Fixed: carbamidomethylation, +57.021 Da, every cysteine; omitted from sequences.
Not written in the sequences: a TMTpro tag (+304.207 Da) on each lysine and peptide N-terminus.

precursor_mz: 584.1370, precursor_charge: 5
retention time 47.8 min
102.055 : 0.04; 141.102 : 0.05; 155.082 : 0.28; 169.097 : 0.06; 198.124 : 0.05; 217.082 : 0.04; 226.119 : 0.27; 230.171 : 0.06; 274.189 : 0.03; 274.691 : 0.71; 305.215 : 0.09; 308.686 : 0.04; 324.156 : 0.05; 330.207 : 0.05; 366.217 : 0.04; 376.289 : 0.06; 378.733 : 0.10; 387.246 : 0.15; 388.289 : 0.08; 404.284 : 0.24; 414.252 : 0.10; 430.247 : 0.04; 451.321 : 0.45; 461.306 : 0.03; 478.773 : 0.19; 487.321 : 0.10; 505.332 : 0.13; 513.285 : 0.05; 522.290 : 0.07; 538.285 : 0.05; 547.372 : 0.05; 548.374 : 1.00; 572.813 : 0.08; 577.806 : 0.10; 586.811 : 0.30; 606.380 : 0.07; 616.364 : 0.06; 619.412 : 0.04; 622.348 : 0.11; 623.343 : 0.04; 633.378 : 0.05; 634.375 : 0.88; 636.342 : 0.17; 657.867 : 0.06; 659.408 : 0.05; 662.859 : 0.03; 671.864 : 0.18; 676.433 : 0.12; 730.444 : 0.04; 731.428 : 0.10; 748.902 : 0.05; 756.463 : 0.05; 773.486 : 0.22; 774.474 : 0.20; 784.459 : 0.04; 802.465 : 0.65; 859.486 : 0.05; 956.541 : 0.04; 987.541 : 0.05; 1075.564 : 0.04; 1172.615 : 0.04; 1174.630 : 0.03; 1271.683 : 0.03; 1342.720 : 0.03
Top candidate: VTEPAPPEKAESEVAPGAPK, probability 0.99
Precursor mass error: +2.1 ppm
Explained intensity: 81%
Bond coverage: 11 of 19
Protein: Myosin-binding protein C, cardiac-type (Mybpc3, Q3UIK0)
Protein's organism: Mus musculus
Neutral mass: 2915.649 Da
Labelled peaks:
102.055 : 0.04 E immonium; 141.102 : 0.05 int. PA-CO; 155.082 : 0.28 int. PG; 169.097 : 0.06 int. PA; 198.124 : 0.05 none; 217.082 : 0.04 int. ES; 226.119 : 0.27 int. APG; 230.171 : 0.06 none; 274.189 : 0.03 none; 274.691 : 0.71 y2 2+; 305.215 : 0.09 intact tag; 308.686 : 0.04 none; 324.156 : 0.05 int. PPE; 330.207 : 0.05 y4-NH3 2+; 366.217 : 0.04 none; 376.289 : 0.06 a1; 378.733 : 0.10 y5-NH3 2+; 387.246 : 0.15 y5 2+; 388.289 : 0.08 none; 404.284 : 0.24 b1; 414.252 : 0.10 y6-NH3 2+; 430.247 : 0.04 none; 451.321 : 0.45 y1; 461.306 : 0.03 none; 478.773 : 0.19 none; 487.321 : 0.10 b2-H2O; 505.332 : 0.13 b2; 513.285 : 0.05 none; 522.290 : 0.07 none; 538.285 : 0.05 none; 547.372 : 0.05 none; 548.374 : 1.00 y2; 572.813 : 0.08 none; 577.806 : 0.10 none; 586.811 : 0.30 none; 606.380 : 0.07 a3; 616.364 : 0.06 b3-H2O; 619.412 : 0.04 y3; 622.348 : 0.11 none; 623.343 : 0.04 none; 633.378 : 0.05 none; 634.375 : 0.88 b3; 636.342 : 0.17 y10-NH3 2+; 657.867 : 0.06 none; 659.408 : 0.05 y4-NH3; 662.859 : 0.03 none; 671.864 : 0.18 y11-NH3 2+; 676.433 : 0.12 y4; 730.444 : 0.04 int. PEKA; 731.428 : 0.10 b4; 748.902 : 0.05 none; 756.463 : 0.05 y5-NH3; 773.486 : 0.22 y5; 774.474 : 0.20 a5; 784.459 : 0.04 b5-H2O; 802.465 : 0.65 b5; 859.486 : 0.05 int. PEKAE; 956.541 : 0.04 int. PPEKAE; 987.541 : 0.05 b13 2+; 1075.564 : 0.04 none; 1172.615 : 0.04 none; 1174.630 : 0.03 none; 1271.683 : 0.03 y10-NH3; 1342.720 : 0.03 y11-NH3

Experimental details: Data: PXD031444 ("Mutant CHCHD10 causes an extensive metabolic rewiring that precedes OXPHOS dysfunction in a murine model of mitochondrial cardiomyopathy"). Species sampled: Mus musculus. Conditions of this sample: material: heart. Digestion: trypsin. MS/MS on Orbitrap Fusion Lumos, fragmentation by HCD.